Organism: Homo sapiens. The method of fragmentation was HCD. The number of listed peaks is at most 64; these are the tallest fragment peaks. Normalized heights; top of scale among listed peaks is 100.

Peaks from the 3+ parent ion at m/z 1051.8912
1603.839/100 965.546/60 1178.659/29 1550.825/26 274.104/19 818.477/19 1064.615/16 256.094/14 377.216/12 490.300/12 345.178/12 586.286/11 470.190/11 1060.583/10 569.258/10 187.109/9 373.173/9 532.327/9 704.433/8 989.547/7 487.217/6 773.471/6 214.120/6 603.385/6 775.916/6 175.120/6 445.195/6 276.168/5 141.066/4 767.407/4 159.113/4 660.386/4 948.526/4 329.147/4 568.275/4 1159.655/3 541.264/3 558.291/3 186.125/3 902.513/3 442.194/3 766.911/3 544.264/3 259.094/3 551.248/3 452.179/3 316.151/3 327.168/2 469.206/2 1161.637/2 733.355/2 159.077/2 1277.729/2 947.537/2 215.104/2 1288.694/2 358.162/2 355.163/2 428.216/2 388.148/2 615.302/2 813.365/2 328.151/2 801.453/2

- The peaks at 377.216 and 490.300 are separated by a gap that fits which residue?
  The peaks are 113.084 apart, matching leucine or isoleucine (L/I) with residue mass 113.084.

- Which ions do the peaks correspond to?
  [(175.120, "y1 +R"), (276.168, "y2 +T"), (377.216, "y3 +T"), (490.300, "y4 +L"), (603.385, "y5 +I"), (704.433, "y6 +T"), (818.477, "y7 +N"), (965.546, "y8 +F"), (1064.615, "y9 +V"), (1178.659, "y10 +N"), (1277.729, "y11 +V"), (1550.825, "y14 +GTD"), (775.916, "y14(2+)"), (1060.583, "y18(2+)"), (274.104, "b3 +SDA"), (1603.839, "b14"), (801.453, "y7-17"), (947.537, "y8-18"), (948.526, "y8-17"), (1161.637, "y10-17"), (766.911, "y14-18(2+)"), (767.407, "y14-17(2+)"), (256.094, "b3-18"), (141.066, "internal GT-18"), (159.077, "internal GT"), (186.125, "internal KG"), (187.109, "internal DV-28"), (214.120, "internal VN"), (215.104, "internal DV"), (316.151, "internal TDV"), (329.147, "internal DVN"), (373.173, "internal GTDV"), (428.216, "internal DVNV")]

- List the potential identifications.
  SDARALYEAGERRKGTDVNVFNTILTTR (99%)

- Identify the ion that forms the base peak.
  The peak at m/z 1603.839 belongs to b14, i.e. the first 14 residues (SDARALYEAGERRK), charge 1+.